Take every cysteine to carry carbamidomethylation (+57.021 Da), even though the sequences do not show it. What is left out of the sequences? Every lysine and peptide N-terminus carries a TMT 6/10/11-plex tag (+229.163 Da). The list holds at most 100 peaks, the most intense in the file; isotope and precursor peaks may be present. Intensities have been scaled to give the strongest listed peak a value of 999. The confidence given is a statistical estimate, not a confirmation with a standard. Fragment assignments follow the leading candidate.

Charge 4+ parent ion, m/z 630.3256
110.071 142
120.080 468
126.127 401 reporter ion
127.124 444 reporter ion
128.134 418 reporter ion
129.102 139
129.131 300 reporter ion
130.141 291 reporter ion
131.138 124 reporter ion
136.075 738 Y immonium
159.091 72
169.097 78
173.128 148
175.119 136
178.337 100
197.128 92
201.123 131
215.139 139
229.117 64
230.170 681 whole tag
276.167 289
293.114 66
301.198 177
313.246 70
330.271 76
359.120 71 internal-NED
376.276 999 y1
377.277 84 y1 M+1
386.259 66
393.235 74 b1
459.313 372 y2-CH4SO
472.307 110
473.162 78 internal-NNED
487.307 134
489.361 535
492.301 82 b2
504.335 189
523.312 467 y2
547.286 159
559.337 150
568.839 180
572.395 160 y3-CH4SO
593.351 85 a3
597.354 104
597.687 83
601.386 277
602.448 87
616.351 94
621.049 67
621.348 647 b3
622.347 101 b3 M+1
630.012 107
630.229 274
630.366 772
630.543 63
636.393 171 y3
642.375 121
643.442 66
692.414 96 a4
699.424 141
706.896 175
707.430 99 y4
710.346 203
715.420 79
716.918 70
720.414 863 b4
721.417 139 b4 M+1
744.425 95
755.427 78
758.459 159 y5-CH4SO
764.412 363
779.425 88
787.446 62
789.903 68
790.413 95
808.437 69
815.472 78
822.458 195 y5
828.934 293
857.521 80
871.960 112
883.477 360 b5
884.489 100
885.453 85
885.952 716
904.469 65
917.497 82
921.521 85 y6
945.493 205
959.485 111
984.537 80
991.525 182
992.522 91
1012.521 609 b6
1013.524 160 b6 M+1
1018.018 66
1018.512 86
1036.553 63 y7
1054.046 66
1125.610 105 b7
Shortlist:
* YVEVYEINNEDVDALM[+15.9949]K (0.99)
Mods: oxidation on M16
Molecular formula: C106[13C]8H178N22[15N]2O37S
Precursor mass error: +0.7 ppm
Bond coverage: 14 of 16
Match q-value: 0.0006
Neutral mass: 2517.273 Da
Order taken from the database: N8-E10

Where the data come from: The biological source of the sample is Homo sapiens. Sample details: material: cultured cells. The digestion used trypsin. Instrument = Orbitrap Fusion Lumos; fragmentation = HCD.